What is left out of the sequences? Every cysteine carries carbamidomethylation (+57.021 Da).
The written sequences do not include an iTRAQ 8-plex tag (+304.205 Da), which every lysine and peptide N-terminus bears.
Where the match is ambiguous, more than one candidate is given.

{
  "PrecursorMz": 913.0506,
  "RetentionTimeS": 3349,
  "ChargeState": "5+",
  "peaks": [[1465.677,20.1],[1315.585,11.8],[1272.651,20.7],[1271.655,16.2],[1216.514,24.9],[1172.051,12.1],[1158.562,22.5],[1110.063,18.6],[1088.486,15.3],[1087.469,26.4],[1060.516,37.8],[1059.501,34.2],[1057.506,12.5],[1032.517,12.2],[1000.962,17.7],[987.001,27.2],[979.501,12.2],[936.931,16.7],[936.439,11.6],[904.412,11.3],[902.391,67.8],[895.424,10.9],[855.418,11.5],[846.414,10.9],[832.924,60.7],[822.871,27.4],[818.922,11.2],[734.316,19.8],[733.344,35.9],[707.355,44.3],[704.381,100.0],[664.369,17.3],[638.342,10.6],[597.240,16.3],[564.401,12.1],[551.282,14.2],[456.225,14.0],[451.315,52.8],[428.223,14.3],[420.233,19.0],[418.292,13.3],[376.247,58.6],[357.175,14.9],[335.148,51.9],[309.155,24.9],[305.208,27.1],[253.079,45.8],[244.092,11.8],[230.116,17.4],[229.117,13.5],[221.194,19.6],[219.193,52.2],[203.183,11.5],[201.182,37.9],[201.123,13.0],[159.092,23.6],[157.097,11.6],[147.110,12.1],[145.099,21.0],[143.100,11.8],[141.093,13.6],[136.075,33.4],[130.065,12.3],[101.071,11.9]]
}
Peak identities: 101.071 -> imm Q, 201.123 -> VT internal, 229.117 -> DL internal, 244.092 -> EN internal, 309.155 -> PPN internal, 335.148 -> y2, 357.175 -> LEN internal, 376.247 -> b1, 456.225 -> PPNF internal, 597.240 -> y4, 704.381 -> b7^2, 822.871 -> y14^2, 832.924 -> b9^2, 846.414 -> b5, 902.391 -> y7, 936.439 -> y16^2, 987.001 -> b12^2, 1000.962 -> y17^2, 1032.517 -> PDEEEK internal, 1057.506 -> y18^2, 1060.516 -> b13^2, 1087.469 -> y9, 1110.063 -> b14^2, 1172.051 -> y20^2, 1216.514 -> y10, 1272.651 -> b17-17^2, 1315.585 -> y11
Top candidate: APDEEEKPCPPNFVTQLENITDLVEGQPAHFDCR
Estimated confidence: high
Lower-ranked matches: none found
Mods: only the fixed ones | Formula: C184[13C]14H306N52[15N]2O65S2 | Error: +0.3 ppm | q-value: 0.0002 | Measured neutral mass: 4560.217 Da

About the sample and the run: The sample is from Penaeus vannamei. Experimental condition: material: hepatopancreas; treatment: white spot syndrome virus infection; time: 12 h post infection. Protease used: trypsin. Source instrument: Q Exactive HF.